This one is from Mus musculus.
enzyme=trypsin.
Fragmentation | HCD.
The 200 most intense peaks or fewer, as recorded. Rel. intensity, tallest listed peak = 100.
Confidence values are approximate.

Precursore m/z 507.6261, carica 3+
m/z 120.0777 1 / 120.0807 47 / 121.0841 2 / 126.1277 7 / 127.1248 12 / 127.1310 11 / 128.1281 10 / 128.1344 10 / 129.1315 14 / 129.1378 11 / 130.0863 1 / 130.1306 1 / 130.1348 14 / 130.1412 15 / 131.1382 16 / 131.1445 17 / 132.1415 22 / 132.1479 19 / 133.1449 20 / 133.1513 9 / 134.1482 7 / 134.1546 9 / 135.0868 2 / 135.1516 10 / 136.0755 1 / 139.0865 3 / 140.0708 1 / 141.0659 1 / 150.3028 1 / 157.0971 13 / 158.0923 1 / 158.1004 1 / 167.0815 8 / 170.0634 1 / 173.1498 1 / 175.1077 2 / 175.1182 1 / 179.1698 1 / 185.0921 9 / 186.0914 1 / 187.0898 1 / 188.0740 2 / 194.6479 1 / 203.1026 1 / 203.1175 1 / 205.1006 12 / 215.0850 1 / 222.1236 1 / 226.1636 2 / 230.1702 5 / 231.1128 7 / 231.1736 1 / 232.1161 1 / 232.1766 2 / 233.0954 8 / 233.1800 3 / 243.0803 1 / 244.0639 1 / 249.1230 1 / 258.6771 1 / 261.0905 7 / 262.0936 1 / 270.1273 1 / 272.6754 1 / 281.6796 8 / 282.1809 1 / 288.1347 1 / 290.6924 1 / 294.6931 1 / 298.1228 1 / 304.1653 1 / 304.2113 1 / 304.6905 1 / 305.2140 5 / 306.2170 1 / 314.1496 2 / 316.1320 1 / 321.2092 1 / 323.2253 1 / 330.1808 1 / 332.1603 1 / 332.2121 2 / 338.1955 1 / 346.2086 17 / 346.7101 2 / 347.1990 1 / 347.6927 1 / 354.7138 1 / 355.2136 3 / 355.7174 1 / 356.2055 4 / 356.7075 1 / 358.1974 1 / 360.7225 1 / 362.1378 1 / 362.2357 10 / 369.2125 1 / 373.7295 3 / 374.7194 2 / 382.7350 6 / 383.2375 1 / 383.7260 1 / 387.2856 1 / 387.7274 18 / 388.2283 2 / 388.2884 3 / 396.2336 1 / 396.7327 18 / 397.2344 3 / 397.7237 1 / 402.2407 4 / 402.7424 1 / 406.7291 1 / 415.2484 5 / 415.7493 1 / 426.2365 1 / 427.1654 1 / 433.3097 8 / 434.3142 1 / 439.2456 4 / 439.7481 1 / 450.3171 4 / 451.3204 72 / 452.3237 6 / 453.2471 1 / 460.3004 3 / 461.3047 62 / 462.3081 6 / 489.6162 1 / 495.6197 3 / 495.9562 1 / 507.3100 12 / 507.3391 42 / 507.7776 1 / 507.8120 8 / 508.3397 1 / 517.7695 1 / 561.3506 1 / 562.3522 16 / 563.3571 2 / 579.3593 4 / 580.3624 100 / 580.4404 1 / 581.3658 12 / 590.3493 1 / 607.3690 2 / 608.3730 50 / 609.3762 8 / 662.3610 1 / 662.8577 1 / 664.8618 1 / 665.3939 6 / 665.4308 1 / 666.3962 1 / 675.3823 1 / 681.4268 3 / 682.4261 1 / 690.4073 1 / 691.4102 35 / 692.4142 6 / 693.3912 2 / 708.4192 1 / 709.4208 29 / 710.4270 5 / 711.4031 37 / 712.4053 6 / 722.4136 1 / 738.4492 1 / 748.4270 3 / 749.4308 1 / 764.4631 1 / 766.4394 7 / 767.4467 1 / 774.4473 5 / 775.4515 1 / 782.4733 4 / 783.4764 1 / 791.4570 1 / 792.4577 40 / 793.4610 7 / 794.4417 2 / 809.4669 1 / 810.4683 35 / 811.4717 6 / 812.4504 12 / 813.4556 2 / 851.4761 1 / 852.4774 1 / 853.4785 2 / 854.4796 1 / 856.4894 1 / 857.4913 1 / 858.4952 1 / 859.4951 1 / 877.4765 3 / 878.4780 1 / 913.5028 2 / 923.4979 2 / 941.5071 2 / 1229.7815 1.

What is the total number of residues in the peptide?
The peptide has 8 residues.

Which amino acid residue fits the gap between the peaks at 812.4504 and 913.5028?
Spacing 101.0524 -> threonine (T), residue mass 101.0477.

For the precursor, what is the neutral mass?
The expression (m/z − 1.00728) × 3 evaluates to 1519.856 Da.

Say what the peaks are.
451.3204 = y1; 226.1636 = y1^2; 580.3624 = y2; 711.4031 = y3; 356.2055 = y3^2; 812.4504 = y4; 406.7291 = y4^2; 913.5028 = y5; 362.2357 = b1; 461.3047 = b2; 608.3730 = b3; 709.4208 = b4; 810.4683 = b5; 941.5071 = b6; 562.3522 = y2-18; 281.6796 = y2-18^2; 693.3912 = y3-18; 347.1990 = y3-18^2; 347.6927 = y3-17^2; 794.4417 = y4-18; 397.7237 = y4-18^2; 691.4102 = b4-18; 792.4577 = b5-18; 923.4979 = b6-18; 433.3097 = a2; 681.4268 = a4; 782.4733 = a5; 175.1077 = int(TT-28); 185.0921 = int(TT-18); 203.1026 = int(TT); 205.1006 = int(TM-28); 215.0850 = int(TM-18); 231.1128 = int(FT-18); 233.0954 = int(TM); 243.0803 = int(ME-18); 249.1230 = int(FT); 261.0905 = int(ME); 362.1378 = int(TME); 120.0807 = F immonium; 305.2140 = intact tag; 126.1277 = reporter ion; 127.1248 = reporter ion; 127.1310 = reporter ion; 128.1281 = reporter ion; 128.1344 = reporter ion; 129.1315 = reporter ion; 129.1378 = reporter ion; 130.1306 = reporter ion; 130.1348 = reporter ion; 130.1412 = reporter ion; 131.1382 = reporter ion; 131.1445 = reporter ion; 132.1415 = reporter ion; 132.1479 = reporter ion; 133.1449 = reporter ion; 133.1513 = reporter ion; 134.1482 = reporter ion; 134.1546 = reporter ion; 135.1516 = reporter ion; 121.0841 = F immonium isotope; 232.1161 = int(FT-18) isotope; 262.0936 = int(ME) isotope; 282.1809 = y2-18^2 isotope; 306.2170 = intact tag isotope; 356.7075 = y3^2 isotope; 434.3142 = a2 isotope; 452.3237 = y1 isotope; 462.3081 = b2 isotope; 563.3571 = y2-18 isotope; 581.3658 = y2 isotope; 609.3762 = b3 isotope; 682.4261 = a4 isotope; 692.4142 = b4-18 isotope; 710.4270 = b4 isotope; 712.4053 = y3 isotope; 783.4764 = a5 isotope; 793.4610 = b5-18 isotope; 811.4717 = b5 isotope; 813.4556 = y4 isotope

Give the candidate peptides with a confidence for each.
(tmtpro)-GVFTTMEK(tmtpro) (99%)

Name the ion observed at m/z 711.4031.
For m/z 711.4031, the assignment is y3: the last 3 residues (MEK), charge 1+.